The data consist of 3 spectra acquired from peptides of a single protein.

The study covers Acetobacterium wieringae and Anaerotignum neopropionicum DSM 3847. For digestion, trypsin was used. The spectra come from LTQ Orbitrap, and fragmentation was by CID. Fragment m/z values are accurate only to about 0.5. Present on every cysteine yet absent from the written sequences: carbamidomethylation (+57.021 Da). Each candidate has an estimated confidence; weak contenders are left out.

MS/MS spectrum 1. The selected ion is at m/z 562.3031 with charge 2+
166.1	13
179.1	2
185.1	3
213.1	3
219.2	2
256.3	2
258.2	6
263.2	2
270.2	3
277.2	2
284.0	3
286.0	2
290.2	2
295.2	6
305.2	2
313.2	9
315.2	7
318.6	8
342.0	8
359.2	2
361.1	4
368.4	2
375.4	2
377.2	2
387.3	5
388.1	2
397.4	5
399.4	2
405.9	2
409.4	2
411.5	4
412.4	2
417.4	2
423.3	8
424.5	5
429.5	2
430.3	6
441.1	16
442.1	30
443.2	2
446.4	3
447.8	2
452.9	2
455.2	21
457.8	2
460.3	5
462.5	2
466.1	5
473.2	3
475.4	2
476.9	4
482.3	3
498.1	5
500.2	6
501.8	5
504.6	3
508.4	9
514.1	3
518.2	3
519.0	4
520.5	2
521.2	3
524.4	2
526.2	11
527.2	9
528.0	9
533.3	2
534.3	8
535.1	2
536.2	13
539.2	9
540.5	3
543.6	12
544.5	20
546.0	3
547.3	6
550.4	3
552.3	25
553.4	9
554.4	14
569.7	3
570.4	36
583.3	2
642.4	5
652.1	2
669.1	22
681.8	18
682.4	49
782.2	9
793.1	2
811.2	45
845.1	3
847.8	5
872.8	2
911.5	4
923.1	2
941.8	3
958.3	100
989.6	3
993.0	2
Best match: VIEIVQEFF (confident, 99%)
Marked peaks: [(958.3, "b8"), (682.4, "b6"), (811.2, "b7"), (570.4, "y4"), (442.1, "y3"), (669.1, "y5"), (455.2, "b4"), (554.4, "b5"), (166.1, "y1"), (536.2, "b5-H2O"), (526.2, "a5"), (782.2, "y6"), (313.2, "y2"), (342.0, "b3"), (213.1, "b2"), (185.1, "a2"), (443.2, "y3 M+1")]

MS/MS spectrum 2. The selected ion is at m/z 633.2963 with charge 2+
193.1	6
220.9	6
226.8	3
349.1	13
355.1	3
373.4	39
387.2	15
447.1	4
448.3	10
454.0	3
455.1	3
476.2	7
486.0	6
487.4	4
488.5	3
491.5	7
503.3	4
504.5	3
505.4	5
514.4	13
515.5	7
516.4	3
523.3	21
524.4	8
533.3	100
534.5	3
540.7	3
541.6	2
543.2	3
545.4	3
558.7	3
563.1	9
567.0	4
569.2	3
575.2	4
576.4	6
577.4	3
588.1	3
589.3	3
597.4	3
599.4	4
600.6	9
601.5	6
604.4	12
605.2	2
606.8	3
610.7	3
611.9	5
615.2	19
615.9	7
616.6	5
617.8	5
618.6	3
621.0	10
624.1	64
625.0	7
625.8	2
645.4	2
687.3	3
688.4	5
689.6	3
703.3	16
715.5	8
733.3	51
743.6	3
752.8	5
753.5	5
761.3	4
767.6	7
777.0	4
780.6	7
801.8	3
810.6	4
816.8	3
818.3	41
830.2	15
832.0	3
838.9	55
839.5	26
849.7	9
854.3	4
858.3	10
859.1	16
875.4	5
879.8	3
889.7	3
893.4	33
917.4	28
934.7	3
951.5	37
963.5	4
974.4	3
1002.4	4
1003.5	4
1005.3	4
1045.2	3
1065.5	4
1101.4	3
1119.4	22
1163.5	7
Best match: GYQVDAVCPEK (confident, 99%)
Marked peaks: [(533.3, "y4"), (624.1, "parent-H2O(2+)"), (733.3, "b7"), (818.3, "y7"), (373.4, "y3"), (893.4, "b8"), (917.4, "y8"), (1119.4, "b10"), (523.3, "y9(2+)"), (615.2, "y5-NH3"), (703.3, "y6"), (349.1, "b3"), (514.4, "y9-H2O(2+)"), (448.3, "b4"), (563.1, "b5"), (715.5, "b7-H2O"), (193.1, "a2"), (220.9, "b2"), (875.4, "b8-H2O"), (355.1, "y3-H2O"), (1101.4, "b10-H2O"), (534.5, "y4 M+1")]

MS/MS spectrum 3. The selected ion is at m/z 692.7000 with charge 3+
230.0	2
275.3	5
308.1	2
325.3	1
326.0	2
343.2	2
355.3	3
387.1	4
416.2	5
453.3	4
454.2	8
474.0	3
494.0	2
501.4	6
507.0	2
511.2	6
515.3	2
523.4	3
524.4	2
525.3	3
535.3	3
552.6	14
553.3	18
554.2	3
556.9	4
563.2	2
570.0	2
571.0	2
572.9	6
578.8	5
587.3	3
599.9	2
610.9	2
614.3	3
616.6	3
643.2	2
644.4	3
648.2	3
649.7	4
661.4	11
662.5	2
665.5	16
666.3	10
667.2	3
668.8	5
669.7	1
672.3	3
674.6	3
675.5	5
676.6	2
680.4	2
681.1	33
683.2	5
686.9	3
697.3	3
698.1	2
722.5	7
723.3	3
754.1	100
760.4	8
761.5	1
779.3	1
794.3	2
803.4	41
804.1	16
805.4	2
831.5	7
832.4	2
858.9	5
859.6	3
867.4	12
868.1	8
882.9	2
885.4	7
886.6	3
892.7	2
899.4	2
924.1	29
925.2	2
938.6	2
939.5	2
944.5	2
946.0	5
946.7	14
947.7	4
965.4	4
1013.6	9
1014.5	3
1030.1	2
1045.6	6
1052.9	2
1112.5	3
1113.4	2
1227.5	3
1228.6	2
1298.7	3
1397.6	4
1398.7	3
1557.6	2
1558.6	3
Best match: QTLQVLGYQVDAVCPEKK (confident, 99%)
Marked peaks: [(754.1, "y13(2+)"), (803.4, "y14(2+)"), (924.1, "y16(2+)"), (553.3, "b5-NH3"), (665.5, "b6-H2O"), (867.4, "y15(2+)"), (661.4, "y5"), (1013.6, "b9-H2O"), (454.2, "b4-NH3"), (760.4, "y6"), (722.5, "b7-H2O"), (831.5, "y7"), (501.4, "y4"), (1045.6, "y9"), (275.3, "y2"), (416.2, "y7(2+)"), (668.8, "y11(2+)"), (453.3, "b4-H2O"), (554.2, "b5-NH3 M+1"), (523.4, "y9(2+)"), (1298.7, "b12-H2O"), (587.3, "y10(2+)"), (697.3, "y12(2+)"), (343.2, "b3"), (832.4, "y7 M+1"), (662.5, "y5 M+1"), (761.5, "y6 M+1")]

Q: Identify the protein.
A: Putative cysteine protease YraA (yraA, A0A136WDE8, Anaerotignum neopropionicum).

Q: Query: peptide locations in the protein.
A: QTLQVLGYQVDAVCPEKK (23-40), GYQVDAVCPEK (29-39), VIEIVQEFF (100-108).

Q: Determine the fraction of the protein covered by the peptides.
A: 27 out of 192 residues (14%).